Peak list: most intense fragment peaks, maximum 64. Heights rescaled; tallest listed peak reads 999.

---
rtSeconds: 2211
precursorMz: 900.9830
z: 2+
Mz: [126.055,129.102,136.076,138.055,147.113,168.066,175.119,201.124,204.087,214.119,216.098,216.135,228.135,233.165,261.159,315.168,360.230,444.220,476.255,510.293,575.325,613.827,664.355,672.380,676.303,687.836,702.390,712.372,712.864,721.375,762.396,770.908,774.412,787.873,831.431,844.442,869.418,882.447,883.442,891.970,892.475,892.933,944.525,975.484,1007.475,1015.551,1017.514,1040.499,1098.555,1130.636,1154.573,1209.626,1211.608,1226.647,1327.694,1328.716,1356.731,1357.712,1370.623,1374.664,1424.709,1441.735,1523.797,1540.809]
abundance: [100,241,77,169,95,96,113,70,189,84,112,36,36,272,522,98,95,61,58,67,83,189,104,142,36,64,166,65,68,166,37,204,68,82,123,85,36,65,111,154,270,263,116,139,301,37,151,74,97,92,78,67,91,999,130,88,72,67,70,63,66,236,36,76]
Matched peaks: 147.113 = y1, 702.390 = y6, 831.431 = y7, 944.525 = y8, 1015.551 = y9, 1226.647 = y11, 613.827 = y11 2+, 1327.694 = y12, 664.355 = y12 2+, 1441.735 = y13, 721.375 = y13 2+, 1540.809 = y14, 770.908 = y14 2+, 844.442 = y15 2+, 261.159 = b2, 360.230 = b3, 575.325 = b5, 672.380 = b6, 129.102 = y1-H2O, 1209.626 = y11-NH3, 1424.709 = y13-NH3, 712.372 = y13-H2O 2+, 712.864 = y13-NH3 2+, 1523.797 = y14-NH3, 762.396 = y14-NH3 2+, 233.165 = a2, 891.970 = p-H2O 2+, 892.475 = p-NH3 2+, 214.119 = int. VN, 216.098 = int. NT, 315.168 = int. VNT
Putative peptide: LFVNTPNALEGNRVEK - firm
PTMs: none
Chemical formula: C79H129N23O25
Monoisotopic mass: 1799.9530 Da
Bonds covered: 11 of 15
Precursor neutral mass: 1799.951 Da
Stretches of unproven order: G11-E15

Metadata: The proteins had been digested by trypsin.